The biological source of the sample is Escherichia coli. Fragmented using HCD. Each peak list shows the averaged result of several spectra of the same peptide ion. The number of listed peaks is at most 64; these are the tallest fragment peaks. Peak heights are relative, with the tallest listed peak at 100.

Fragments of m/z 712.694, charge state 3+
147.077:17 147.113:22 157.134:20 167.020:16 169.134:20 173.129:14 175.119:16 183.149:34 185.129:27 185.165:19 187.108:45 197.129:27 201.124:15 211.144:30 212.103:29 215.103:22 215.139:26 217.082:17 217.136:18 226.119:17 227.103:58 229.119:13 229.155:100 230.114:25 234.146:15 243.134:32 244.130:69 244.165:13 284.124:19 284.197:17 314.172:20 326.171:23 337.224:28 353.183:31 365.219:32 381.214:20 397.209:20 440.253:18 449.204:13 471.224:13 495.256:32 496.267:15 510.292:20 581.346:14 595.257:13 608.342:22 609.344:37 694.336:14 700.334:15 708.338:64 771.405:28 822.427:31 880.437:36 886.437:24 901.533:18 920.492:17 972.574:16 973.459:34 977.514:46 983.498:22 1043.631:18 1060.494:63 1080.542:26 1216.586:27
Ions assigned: {"147.113": "y1 +K", "234.146": "y2 +S", "381.214": "y3 +F", "495.256": "y4 +N", "608.342": "y5 +L", "771.405": "y6 +Y", "886.437": "y7 +D", "973.459": "y8 +S", "1060.494": "y9 +S", "1216.586": "y11 +GV", "595.257": "b5", "708.338": "b6 +L", "920.492": "b8 +IV", "977.514": "b9 +G", "226.119": "internal GVS-H2O", "244.130": "internal GVS", "449.204": "internal GDYL", "496.267": "y4 isotope"}
Call: KMGDYLIVGVSSDYLNFSK (0.99)
Modified residues: none
Elemental formula: C97H150N22O30S
Calculated monoisotopic mass: 2135.0609 Da
Explained intensity: 32%